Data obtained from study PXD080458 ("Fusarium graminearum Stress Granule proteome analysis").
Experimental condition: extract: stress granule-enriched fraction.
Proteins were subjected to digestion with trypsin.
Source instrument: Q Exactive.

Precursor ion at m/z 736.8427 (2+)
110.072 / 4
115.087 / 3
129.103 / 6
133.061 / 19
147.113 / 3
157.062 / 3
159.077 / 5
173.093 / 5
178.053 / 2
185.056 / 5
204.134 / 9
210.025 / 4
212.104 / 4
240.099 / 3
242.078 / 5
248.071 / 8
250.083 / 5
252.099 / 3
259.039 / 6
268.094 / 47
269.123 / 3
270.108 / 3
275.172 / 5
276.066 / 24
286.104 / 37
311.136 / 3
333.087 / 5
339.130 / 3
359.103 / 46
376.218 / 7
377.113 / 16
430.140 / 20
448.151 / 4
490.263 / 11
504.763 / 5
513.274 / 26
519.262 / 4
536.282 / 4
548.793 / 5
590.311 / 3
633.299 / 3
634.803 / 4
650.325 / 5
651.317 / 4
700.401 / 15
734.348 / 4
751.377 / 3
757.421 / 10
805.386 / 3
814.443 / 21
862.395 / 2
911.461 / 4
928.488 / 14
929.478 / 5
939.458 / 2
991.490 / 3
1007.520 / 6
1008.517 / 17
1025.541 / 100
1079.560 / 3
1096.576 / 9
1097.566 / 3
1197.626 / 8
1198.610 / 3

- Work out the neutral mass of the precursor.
  The neutral mass is 1471.671 Da, from (m/z − 1.00728) × 2.

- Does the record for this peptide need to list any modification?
  Yes, it bears carbamidomethylation on C2.

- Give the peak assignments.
  y1+ 147.113
y2+ 204.134
y3+ 275.172
y4+ 376.218
y5+ 490.263
y7+ 700.401
y8+ 757.421
y9+ 814.443
y10+ 928.488
y11+ 1025.541
y11++ 513.274
y12+ 1096.576
y12++ 548.793
y13+ 1197.626
b2+ 276.066
b3+ 377.113
b4+ 448.151
y1-H2O+ 129.103
y10-NH3+ 911.461
y11-H2O+ 1007.520
y11-NH3+ 1008.517
y11-NH3++ 504.763
y12-NH3+ 1079.560
y13-H2O++ 590.311
b3-H2O+ 359.103
b4-H2O+ 430.140
a2+ 248.071
int TA 173.093
int PN 212.104
int PNG 269.123
int PNGGPL 536.282

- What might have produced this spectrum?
  DC[Carbamidomethyl]TAPNGGPLNTAGK - secure, 99%

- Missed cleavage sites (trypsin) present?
  No missed sites.